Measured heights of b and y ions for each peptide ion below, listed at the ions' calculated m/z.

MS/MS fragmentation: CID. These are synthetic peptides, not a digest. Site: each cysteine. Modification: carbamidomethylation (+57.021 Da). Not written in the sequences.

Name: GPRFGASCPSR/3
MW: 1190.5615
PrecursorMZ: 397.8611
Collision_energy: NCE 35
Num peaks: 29
155.081 1 b2
156.095 1 b3²⁺
175.119 1 y1
180.106 8 y3²⁺
229.629 1 b4²⁺
258.140 1 b5²⁺
260.121 10 y4²⁺
262.151 4 y2
293.658 8 b6²⁺
303.637 13 y5²⁺
311.183 2 b3
337.174 18 b7²⁺
339.155 1 y6²⁺
359.204 100 y3
367.666 1 y7²⁺
417.190 67 b8²⁺
441.200 1 y8²⁺
458.251 1 b4
465.716 1 b9²⁺
509.232 1 b10²⁺
515.273 2 b5
519.234 16 y4
519.251 16 y9²⁺
586.310 15 b6
606.266 5 y5
673.342 5 b7
677.304 1 y6
734.325 1 y7
833.372 3 b8

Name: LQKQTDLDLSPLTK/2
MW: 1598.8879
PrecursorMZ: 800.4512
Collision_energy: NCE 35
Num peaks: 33
242.150 6 b2
248.160 3 y2
361.245 2 y3
370.245 4 b3
387.224 1 y7²⁺
414.235 1 b7²⁺
458.297 33 y4
498.303 20 b4
501.279 1 y9²⁺
528.290 1 b9²⁺
545.329 20 y5
599.351 4 b5
615.832 1 y11²⁺
620.333 1 b11²⁺
658.413 36 y6
676.875 2 b12²⁺
679.880 100 y12²⁺
714.378 22 b6
727.398 4 b13²⁺
743.909 7 y13²⁺
773.440 27 y7
827.462 8 b7
886.524 35 y8
942.489 22 b8
1001.551 22 y9
1055.573 13 b9
1102.599 48 y10
1142.605 24 b10
1230.658 38 y11
1239.658 1 b11
1352.742 5 b12
1358.753 20 y12
1453.790 3 b13

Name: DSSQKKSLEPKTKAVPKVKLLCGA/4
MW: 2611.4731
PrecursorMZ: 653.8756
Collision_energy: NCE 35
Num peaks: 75
203.066 3 b2
225.454 1 b6³⁺
254.464 3 b7³⁺
290.098 3 b3
292.159 3 b8³⁺
296.849 4 y8³⁺
307.107 13 y3
329.200 6 y9³⁺
331.189 2 y6²⁺
335.173 2 b9³⁺
362.223 2 y10³⁺
367.524 2 b10³⁺
381.193 3 b7²⁺
410.223 8 b11³⁺
418.157 5 b4
420.191 18 y4
428.600 5 y12³⁺
443.905 5 b12³⁺
444.770 5 y8²⁺
462.283 2 y13³⁺
486.603 7 b13³⁺
493.297 72 y9²⁺
502.256 12 b9²⁺
510.283 10 b14³⁺
543.305 38 b15³⁺
546.252 10 b5
550.783 10 b10²⁺
575.656 13 b16³⁺
578.350 10 y11²⁺
580.346 19 y16³⁺
618.355 99 b17³⁺
642.397 32 y12²⁺
647.052 13 y18³⁺
661.370 13 y6
665.354 9 b12²⁺
674.347 16 b6
689.750 25 y19³⁺
692.921 34 y13²⁺
694.076 15 b19³⁺
729.402 14 b13²⁺
732.448 28 y20³⁺
756.968 30 y14²⁺
760.439 47 y7
761.379 33 b7
764.920 16 b14²⁺
769.465 52 b21³⁺
775.135 11 y21³⁺
804.145 22 y22³⁺
805.495 100 y15²⁺
814.454 86 b15²⁺
822.809 28 b22³⁺
841.816 22 b23³⁺
870.016 9 y16²⁺
874.463 10 b8
888.534 20 y8
926.558 6 y17²⁺
927.028 6 b17²⁺
970.074 3 y18²⁺
976.562 4 b18²⁺
985.586 43 y9
1003.505 38 b9
1040.610 1 b19²⁺
1084.655 2 y10
1100.558 2 b10
1153.694 1 b21²⁺
1155.692 2 y11
1162.198 1 y21²⁺
1205.714 1 y22²⁺
1228.653 1 b11
1233.709 1 b22²⁺
1262.220 1 b23²⁺
1283.787 1 y12
1329.701 1 b12
1384.834 1 y13
1627.901 1 b15

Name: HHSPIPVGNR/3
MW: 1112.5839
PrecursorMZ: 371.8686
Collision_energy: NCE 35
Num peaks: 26
173.595 1 y3²⁺
175.119 1 y1
181.582 1 b3²⁺
223.130 1 y4²⁺
230.109 1 b4²⁺
271.656 100 y5²⁺
275.125 1 b2
286.651 41 b5²⁺
289.162 1 y2
328.198 1 y6²⁺
335.177 4 b6²⁺
346.183 5 y3
362.157 1 b3
376.724 1 y7²⁺
384.711 3 b7²⁺
413.222 1 b8²⁺
420.240 1 y8²⁺
445.252 3 y4
459.210 1 b4
470.243 1 b9²⁺
488.770 1 y9²⁺
542.305 34 y5
572.294 35 b5
655.389 1 y6
669.347 1 b6
839.473 1 y8

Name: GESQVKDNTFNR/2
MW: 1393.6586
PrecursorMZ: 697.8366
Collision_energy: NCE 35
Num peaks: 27
274.103 4 b3
289.162 2 y2
315.166 2 b6²⁺
402.162 3 b4
429.701 1 b8²⁺
436.230 4 y3
447.725 2 y7²⁺
480.225 1 b9²⁺
497.259 5 y8²⁺
501.230 8 b5
537.278 7 y4
561.289 4 y9²⁺
604.805 100 y10²⁺
610.781 1 b11²⁺
629.325 1 b6
651.321 34 y5
669.326 3 y11²⁺
744.352 15 b7
766.348 49 y6
858.395 3 b8
894.443 63 y7
959.443 2 b9
993.511 23 y8
1106.511 1 b10
1121.570 1 y9
1208.602 2 y10
1220.554 2 b11

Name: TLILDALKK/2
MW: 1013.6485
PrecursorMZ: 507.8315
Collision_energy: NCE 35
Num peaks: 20
147.113 1 y1
215.139 36 b2
230.168 1 y4²⁺
275.208 2 y2
328.223 13 b3
344.224 1 y6²⁺
388.292 1 y3
400.766 37 y7²⁺
434.779 1 b8²⁺
441.307 2 b4
457.308 9 y8²⁺
459.329 12 y4
556.334 5 b5
574.356 25 y5
627.371 3 b6
687.440 63 y6
740.455 5 b7
800.524 100 y7
868.550 1 b8
913.608 1 y8

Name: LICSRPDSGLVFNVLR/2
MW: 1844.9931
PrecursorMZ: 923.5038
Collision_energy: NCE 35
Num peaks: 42
288.203 1 y2
387.206 6 b3
387.271 6 y3
459.282 1 y8²⁺
465.229 1 b8²⁺
474.238 1 b4
493.740 1 b9²⁺
501.314 3 y4
502.798 1 y9²⁺
550.282 1 b10²⁺
560.311 1 y10²⁺
599.816 2 b11²⁺
608.838 1 y11²⁺
630.339 14 b5
648.383 6 y5
673.350 2 b12²⁺
686.888 2 y12²⁺
727.392 3 b6
730.372 10 b13²⁺
730.404 10 y13²⁺
747.451 5 y6
779.906 2 b14²⁺
810.420 4 y14²⁺
836.448 1 b15²⁺
842.419 93 b7
860.535 5 y7
866.962 2 y15²⁺
917.557 3 y8
929.451 1 b8
986.472 4 b9
1004.589 100 y9
1099.556 6 b10
1119.616 5 y10
1198.625 13 b11
1216.668 46 y11
1345.693 4 b12
1372.770 1 y12
1459.736 3 b13
1459.802 3 y13
1558.805 4 b14
1619.832 1 y14
1671.889 10 b15